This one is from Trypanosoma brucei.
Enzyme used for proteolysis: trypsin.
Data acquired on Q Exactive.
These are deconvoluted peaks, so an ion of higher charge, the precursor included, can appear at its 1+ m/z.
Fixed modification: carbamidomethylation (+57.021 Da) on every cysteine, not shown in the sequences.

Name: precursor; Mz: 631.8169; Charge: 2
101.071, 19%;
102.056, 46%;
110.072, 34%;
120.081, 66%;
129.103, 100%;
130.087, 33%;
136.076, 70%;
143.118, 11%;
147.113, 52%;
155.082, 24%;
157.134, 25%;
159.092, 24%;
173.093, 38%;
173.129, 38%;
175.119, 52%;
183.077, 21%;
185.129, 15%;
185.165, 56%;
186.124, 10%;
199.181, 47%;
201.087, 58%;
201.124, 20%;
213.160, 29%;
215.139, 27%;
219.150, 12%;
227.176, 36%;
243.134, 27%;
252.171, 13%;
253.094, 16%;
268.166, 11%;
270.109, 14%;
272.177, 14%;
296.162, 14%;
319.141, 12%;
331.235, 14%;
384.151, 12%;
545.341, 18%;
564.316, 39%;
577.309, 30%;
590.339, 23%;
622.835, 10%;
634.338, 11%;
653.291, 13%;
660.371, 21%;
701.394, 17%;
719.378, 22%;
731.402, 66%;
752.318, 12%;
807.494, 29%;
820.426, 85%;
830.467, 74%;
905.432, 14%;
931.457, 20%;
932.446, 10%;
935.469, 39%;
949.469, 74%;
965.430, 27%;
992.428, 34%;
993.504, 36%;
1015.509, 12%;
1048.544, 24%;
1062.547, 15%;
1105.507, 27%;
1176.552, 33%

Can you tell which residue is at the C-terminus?
Residue: lysine (K).

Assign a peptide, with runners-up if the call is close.
- EALETEMQALK (prob. 99%)

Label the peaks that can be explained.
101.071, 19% [imm. Q];
102.056, 46% [a(1)];
110.072, 34% [unassigned];
120.081, 66% [unassigned];
129.103, 100% [y(1)-H2O];
130.087, 33% [y(1)-NH3];
136.076, 70% [unassigned];
143.118, 11% [unassigned];
147.113, 52% [y(1)];
155.082, 24% [unassigned];
157.134, 25% [unassigned];
159.092, 24% [unassigned];
173.093, 38% [a(2)];
173.129, 38% [unassigned];
175.119, 52% [unassigned];
183.077, 21% [b(2)-H2O];
185.129, 15% [unassigned];
185.165, 56% [unassigned];
186.124, 10% [unassigned];
199.181, 47% [unassigned];
201.087, 58% [b(2)];
201.124, 20% [unassigned];
213.160, 29% [unassigned];
215.139, 27% [unassigned];
219.150, 12% [unassigned];
227.176, 36% [unassigned];
243.134, 27% [unassigned];
252.171, 13% [unassigned];
253.094, 16% [unassigned];
268.166, 11% [unassigned];
270.109, 14% [unassigned];
272.177, 14% [unassigned];
296.162, 14% [b(3)-H2O];
319.141, 12% [unassigned];
331.235, 14% [y(3)];
384.151, 12% [unassigned];
545.341, 18% [unassigned];
564.316, 39% [unassigned];
577.309, 30% [unassigned];
590.339, 23% [y(5)];
622.835, 10% [unassigned];
634.338, 11% [unassigned];
653.291, 13% [unassigned];
660.371, 21% [unassigned];
701.394, 17% [unassigned];
719.378, 22% [y(6)];
731.402, 66% [unassigned];
752.318, 12% [unassigned];
807.494, 29% [unassigned];
820.426, 85% [y(7)];
830.467, 74% [unassigned];
905.432, 14% [unassigned];
931.457, 20% [y(8)-H2O];
932.446, 10% [y(8)-NH3];
935.469, 39% [unassigned];
949.469, 74% [y(8)];
965.430, 27% [unassigned];
992.428, 34% [unassigned];
993.504, 36% [unassigned];
1015.509, 12% [unassigned];
1048.544, 24% [unassigned];
1062.547, 15% [y(9)];
1105.507, 27% [unassigned];
1176.552, 33% [unassigned]

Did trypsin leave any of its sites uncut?
Count: 0.